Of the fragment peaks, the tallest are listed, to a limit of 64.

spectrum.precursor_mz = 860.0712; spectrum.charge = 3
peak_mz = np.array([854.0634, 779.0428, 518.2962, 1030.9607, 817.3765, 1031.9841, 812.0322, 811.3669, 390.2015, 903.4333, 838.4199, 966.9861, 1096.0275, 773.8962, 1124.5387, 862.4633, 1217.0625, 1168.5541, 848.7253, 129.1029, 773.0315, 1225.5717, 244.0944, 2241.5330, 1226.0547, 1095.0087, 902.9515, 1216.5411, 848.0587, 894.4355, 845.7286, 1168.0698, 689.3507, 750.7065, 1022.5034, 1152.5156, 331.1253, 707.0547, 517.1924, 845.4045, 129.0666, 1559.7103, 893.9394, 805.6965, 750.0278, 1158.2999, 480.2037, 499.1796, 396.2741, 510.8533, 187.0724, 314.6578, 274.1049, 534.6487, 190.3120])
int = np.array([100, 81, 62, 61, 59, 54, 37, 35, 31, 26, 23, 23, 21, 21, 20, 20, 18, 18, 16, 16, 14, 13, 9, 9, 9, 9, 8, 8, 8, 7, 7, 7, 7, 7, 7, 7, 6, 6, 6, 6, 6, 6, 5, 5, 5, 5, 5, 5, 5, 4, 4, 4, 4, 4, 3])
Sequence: GADSGEEKEEGINREDKTDKGGEK
Confidence in the match: firm, 99%
Modifications: none; Molecular formula: C102H168N32O46; Theoretical neutral mass: 2577.1790 Da; Share of listed intensity explained: 62%; Bond coverage: 13 of 23; From protein: Protein PBDC1 (PBDC1, Q9BVG4); Observed mass: 2577.192 Da; Stretches of unproven order: G1-A2, G11-D16, K17-D19, G21-E23
Peak labels: y4+ 390.2015 | y5+ 518.2962 | y8+ 862.4633 | y14++ 773.8962 | y15++ 838.4199 | y16++ 902.9515 | y17++ 966.9861 | y19++ 1096.0275 | y20++ 1124.5387 | y21++ 1168.0698 | y21+++ 779.0428 | y22++ 1225.5717 | b2+ 129.0666 | b3+ 244.0944 | b4+ 331.1253 | b6+ 517.1924 | b19++ 1030.9607 | b20++ 1095.0087 | b23++ 1216.5411 | y1-H2O+ 129.1029 | y16-H2O++ 893.9394 | y16-NH3++ 894.4355 | y18-H2O++ 1022.5034 | y22-NH3++ 1217.0625 | b6-H2O+ 499.1796 | parent-H2O+++ 854.0634 | internal AD 187.0724 | internal ADS 274.1049

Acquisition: Sample origin: Homo sapiens. The protease here was trypsin. Fragmentation was done with HCD.